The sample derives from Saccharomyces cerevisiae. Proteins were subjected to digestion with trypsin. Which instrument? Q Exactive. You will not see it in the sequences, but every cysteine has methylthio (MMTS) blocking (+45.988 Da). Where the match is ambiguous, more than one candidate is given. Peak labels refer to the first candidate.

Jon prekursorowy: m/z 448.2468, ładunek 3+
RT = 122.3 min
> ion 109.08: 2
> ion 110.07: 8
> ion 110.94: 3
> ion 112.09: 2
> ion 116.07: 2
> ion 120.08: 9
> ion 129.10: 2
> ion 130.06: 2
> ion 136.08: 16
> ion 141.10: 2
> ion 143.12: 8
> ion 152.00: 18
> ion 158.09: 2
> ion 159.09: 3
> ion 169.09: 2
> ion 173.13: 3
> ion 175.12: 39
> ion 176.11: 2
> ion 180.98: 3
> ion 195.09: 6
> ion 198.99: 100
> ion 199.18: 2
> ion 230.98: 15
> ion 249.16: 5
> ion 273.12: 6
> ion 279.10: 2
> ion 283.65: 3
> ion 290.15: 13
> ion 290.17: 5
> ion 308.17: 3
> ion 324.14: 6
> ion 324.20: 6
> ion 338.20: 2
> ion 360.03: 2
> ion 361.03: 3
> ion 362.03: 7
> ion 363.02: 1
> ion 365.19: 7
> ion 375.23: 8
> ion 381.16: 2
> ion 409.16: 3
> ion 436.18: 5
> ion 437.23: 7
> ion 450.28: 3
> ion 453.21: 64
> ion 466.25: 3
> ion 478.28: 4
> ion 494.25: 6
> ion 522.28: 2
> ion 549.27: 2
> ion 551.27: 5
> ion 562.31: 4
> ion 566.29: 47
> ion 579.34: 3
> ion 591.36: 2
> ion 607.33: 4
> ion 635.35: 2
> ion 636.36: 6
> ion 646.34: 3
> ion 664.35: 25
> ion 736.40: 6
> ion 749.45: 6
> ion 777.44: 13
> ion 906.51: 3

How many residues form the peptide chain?
The peptide is 11 residues long.

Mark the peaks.
110.07: imm(H)
112.09: imm(R-NH3)
136.08: imm(Y)
158.09: y1-NH3
159.09: imm(W)
175.12: y1
195.09: int(HG)
273.12: y2-NH3
279.10: int(YD)
283.65: y4 2+
290.15: y2
308.17: int(HGI)
324.14: int(WH)
365.19: int(HGIG)
381.16: int(WHG)
436.18: y3-NH3
437.23: b3
453.21: y3
466.25: a4
494.25: b4
522.28: y9 2+
549.27: y4-NH3
566.29: y4
579.34: a5
607.33: b5
636.36: a6
646.34: b6-H2O
664.35: b6
736.40: y6
749.45: a7
777.44: b7
906.51: y8

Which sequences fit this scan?
LWHGIGILYDR [99%]